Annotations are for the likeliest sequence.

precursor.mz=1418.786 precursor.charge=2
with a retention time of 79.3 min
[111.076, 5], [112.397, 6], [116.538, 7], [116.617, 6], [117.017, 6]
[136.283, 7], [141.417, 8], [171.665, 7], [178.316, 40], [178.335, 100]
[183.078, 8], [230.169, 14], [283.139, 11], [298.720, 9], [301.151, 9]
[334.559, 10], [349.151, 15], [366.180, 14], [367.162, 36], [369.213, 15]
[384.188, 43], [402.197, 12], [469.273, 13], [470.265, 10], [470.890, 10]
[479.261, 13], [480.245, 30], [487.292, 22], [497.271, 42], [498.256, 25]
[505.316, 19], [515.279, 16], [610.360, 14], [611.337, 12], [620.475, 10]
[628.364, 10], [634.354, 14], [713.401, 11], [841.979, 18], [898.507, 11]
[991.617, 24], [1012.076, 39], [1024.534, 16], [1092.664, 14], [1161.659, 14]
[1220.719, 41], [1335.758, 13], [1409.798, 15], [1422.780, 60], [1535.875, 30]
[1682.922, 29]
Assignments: 505.316 = y2; 634.354 = y3; 991.617 = y4; 1092.664 = y5; 1220.719 = y6; 1335.758 = y7; 1422.780 = y8; 1535.875 = y9; 1682.922 = y10; 841.979 = y10^2+; 898.507 = y11^2+; 1012.076 = y13^2+; 1161.659 = y16^2+; 301.151 = b3; 402.197 = b4; 515.279 = b5; 628.364 = b6; 183.078 = b2-NH3; 283.139 = b3-H2O; 384.188 = b4-H2O; 497.271 = b5-H2O; 498.256 = b5-NH3; 610.360 = b6-H2O; 611.337 = b6-NH3; 1024.534 = b10-NH3; 1409.798 = parent-H2O^2+; 230.169 = whole tag
ID: QATTIIADNIIFLSDQTK(+229.16)EK(+229.16)E 99%
Mods: a TMT 6/10/11-plex tag on K18 and a TMT 6/10/11-plex tag on K20; Calculated monoisotopic mass: 2835.5635 Da; Bonds covered: 15 of 20; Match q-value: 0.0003; Protein match: Single-stranded DNA-binding protein, mitochondrial (SSBP1, Q04837); Position in protein: 128-148; Taxon: Homo sapiens; Neutral mass: 2835.557 Da

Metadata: Organism of origin: Homo sapiens. Experimental condition: material: cultured cells. Proteins were digested with trypsin. Recorded with HCD fragmentation (instrument: Orbitrap Fusion Lumos).